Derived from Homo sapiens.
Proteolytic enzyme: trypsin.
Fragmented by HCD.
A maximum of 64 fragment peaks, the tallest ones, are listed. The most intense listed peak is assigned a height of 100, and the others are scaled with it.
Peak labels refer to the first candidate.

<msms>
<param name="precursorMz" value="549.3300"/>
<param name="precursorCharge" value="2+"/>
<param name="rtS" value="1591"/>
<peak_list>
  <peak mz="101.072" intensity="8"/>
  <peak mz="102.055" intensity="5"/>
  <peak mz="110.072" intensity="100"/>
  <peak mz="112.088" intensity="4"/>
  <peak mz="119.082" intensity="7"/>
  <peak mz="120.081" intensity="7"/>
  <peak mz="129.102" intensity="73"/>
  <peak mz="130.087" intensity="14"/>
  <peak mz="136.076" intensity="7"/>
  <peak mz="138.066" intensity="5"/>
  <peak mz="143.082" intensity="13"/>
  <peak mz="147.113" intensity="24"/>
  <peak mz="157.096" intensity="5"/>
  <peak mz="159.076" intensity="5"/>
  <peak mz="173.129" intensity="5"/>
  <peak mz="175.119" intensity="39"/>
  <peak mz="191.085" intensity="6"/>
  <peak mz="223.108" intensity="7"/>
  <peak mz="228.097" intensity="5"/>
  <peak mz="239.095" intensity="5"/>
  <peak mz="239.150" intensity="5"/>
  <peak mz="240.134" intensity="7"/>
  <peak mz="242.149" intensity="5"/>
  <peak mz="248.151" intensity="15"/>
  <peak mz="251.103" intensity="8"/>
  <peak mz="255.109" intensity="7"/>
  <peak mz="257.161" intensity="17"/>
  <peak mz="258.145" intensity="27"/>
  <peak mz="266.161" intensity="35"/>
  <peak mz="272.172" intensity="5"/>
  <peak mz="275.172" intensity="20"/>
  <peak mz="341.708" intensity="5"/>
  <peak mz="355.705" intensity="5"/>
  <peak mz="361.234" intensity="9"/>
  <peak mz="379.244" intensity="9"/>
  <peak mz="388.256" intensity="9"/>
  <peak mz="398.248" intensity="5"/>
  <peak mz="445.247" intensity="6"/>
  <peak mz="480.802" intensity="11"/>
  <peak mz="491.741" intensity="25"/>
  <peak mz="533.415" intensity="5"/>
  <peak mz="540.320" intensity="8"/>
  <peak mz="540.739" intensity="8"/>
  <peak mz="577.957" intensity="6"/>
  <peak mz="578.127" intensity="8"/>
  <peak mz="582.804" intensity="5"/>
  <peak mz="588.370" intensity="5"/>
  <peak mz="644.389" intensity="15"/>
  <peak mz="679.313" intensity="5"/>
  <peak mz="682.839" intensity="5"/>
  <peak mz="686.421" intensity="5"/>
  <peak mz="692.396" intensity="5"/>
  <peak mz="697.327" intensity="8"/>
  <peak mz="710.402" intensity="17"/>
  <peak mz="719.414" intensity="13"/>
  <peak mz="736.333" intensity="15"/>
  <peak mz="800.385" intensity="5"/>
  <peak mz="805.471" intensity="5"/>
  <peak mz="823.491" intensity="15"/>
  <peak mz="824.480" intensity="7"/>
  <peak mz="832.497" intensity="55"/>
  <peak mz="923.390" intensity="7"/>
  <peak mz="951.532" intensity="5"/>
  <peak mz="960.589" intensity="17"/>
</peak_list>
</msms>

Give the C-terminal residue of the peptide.
K = lysine.

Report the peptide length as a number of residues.
9 residues in total.

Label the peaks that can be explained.
147.11  y1 +K
275.17  y2 +Q
388.26  y3 +I
588.37  y5 +SL
719.41  y6 +M
832.50  y7 +L
960.59  y8 +K
480.80  y8++
266.16  b2 +HK
379.24  b3 +L
710.40  b6 +MSL
355.71  b6++
823.49  b7 +I
129.10  y1-H2O
130.09  y1-NH3
257.16  y2-H2O
258.15  y2-NH3
248.15  b2-H2O
361.23  b3-H2O
692.40  b6-H2O
805.47  b7-H2O
540.32  prec-H2O++
242.15  internal IQ
445.25  internal LMSL
101.07  imm(Q)
110.07  imm(H)

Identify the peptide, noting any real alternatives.
HKLMSLIQK
Match confidence: almost certain

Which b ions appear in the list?
b2, b3, b6 and b7.

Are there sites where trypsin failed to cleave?
1: after K2.

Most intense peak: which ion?
The signal at m/z 110.072 is annotated imm(H): the immonium ion of histidine.

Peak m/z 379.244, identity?
m/z 379.244 is labelled b3, which refers to the first 3 residues (HKL), charge 1+.